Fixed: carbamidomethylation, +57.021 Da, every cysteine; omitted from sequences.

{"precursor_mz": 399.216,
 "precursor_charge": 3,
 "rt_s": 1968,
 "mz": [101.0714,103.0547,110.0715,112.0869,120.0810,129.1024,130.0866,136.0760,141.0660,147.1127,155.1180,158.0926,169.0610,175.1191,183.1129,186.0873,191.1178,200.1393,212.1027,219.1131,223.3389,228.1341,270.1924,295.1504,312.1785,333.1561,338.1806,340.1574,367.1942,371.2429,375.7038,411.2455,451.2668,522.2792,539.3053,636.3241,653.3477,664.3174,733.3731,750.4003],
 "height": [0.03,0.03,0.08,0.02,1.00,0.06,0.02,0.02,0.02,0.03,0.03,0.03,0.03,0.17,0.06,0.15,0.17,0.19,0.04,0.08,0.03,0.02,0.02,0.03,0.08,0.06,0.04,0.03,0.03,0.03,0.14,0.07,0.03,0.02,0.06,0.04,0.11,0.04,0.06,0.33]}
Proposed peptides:
  FANLPNQVHR: 99%
Modifications: none; Calculated monoisotopic mass: 1194.6258 Da; Share of listed intensity explained: 86%; Bonds covered: 8 of 9; Organism: Homo sapiens; Observed mass: 1194.626 Da
Matched peaks: 101.07 = Q immonium; 110.07 = H immonium; 112.09 = R-NH3 immonium; 120.08 = F immonium; 158.09 = y(1)-NH3; 175.12 = y(1); 186.09 = int. AN; 191.12 = a(2); 200.14 = int. NL-CO; 212.10 = int. PN; 219.11 = b(2); 228.13 = int. NL; 295.15 = y(2)-NH3; 312.18 = y(2); 333.16 = b(3); 367.19 = y(6)-NH3^2; 375.70 = y(6)^2; 411.25 = y(3); 522.28 = y(4)-NH3; 539.31 = y(4); 636.32 = y(5)-NH3; 653.35 = y(5); 733.37 = y(6)-NH3; 750.40 = y(6)

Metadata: Sample from Homo sapiens. The fragments were produced by HCD.